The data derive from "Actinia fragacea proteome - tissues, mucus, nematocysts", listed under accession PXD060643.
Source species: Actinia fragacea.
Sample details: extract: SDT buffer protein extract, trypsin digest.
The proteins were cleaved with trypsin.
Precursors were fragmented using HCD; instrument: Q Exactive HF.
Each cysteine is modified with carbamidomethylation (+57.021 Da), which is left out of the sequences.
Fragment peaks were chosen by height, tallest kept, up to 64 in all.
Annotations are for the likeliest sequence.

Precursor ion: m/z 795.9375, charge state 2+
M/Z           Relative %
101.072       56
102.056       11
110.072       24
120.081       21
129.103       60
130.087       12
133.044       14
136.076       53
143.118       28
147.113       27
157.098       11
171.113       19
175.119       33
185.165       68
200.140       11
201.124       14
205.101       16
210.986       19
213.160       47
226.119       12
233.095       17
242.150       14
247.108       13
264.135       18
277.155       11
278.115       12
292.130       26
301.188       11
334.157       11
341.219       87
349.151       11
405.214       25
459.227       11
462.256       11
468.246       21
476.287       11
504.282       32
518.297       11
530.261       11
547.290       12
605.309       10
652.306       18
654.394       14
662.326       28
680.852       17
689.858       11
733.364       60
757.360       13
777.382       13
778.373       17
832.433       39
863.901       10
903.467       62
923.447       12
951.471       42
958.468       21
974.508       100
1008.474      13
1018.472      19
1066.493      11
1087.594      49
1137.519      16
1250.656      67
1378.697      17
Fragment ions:
ion	m/z
y1	147.11
y4	468.25
y5	605.31
y6	662.33
y7	733.36
y8	832.43
y9	903.47
y10	974.51
y11	1087.59
y12	1250.66
y13++	689.86
b2	213.16
b3	341.22
b4	504.28
y1-H2O	129.10
y1-NH3	130.09
y2-H2O	200.14
y2-NH3	201.12
y13-H2O++	680.85
a2	185.17
a4	476.29
int AV-CO	143.12
int AV	171.11
int IQ	242.15
int QY-CO	264.14
int YL	277.16
int QY	292.13
int IQY	405.21
int IQYL	518.30
Q immonium	101.07
H immonium	110.07
Y immonium	136.08
Hits:
#1 VIQYLAAVAGHSYAK, probability 99%
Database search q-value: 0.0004; Source protein: Myosin-10-like (LOC116307794, A0A6P8J216); Residues: 184-198; Residues whose order the peaks leave open: V1-I2, S12-A14